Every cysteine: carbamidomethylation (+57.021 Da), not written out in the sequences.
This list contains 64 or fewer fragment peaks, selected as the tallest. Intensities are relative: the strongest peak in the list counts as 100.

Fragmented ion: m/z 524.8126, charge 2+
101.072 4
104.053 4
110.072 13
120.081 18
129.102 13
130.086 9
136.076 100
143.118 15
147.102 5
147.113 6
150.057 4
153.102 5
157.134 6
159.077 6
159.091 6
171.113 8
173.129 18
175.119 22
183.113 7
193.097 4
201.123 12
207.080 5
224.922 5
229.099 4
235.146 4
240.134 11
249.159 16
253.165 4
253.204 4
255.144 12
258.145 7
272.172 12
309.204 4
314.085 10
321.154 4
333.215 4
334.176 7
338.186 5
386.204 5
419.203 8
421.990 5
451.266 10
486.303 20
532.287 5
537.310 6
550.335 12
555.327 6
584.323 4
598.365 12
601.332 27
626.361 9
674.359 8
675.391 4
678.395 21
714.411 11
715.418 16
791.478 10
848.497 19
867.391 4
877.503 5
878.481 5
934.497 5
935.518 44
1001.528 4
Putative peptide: ISGIQVLYR [high]
Error: +2.8 ppm
Protein match: Uncharacterized protein (CHLRE_11g468900v5, A0A2K3D867)
Neutral mass: 1047.611 Da
Residues whose order the peaks leave open: I1-S2
Fragment annotation:
- 101.07: immonium Q
- 136.08: immonium Y
- 173.13: a2
- 175.12: y1
- 183.11: b2-H2O
- 201.12: b2
- 240.13: b3-H2O
- 258.15: b3
- 321.15: y2-NH3
- 338.19: y2
- 386.20: internal SGIQ
- 451.27: y3
- 550.34: y4
- 678.40: y5
- 791.48: y6
- 848.50: y7
Likely also present: LGYIDTLPR (2+, m/z 524.30): b2 171.11, y2 272.17, b3 334.18, y4 486.30, y5 601.33, y6 714.41, y8 934.50

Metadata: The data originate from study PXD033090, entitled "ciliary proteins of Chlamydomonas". Species: Chlamydomonas reinhardtii. Experimental condition: strain: 21gr (CC-1690, mt+); genotype: wild type; material: cilia. Proteolytic enzyme: trypsin. The measurements used Q Exactive HF as the mass spectrometer and HCD for fragmentation.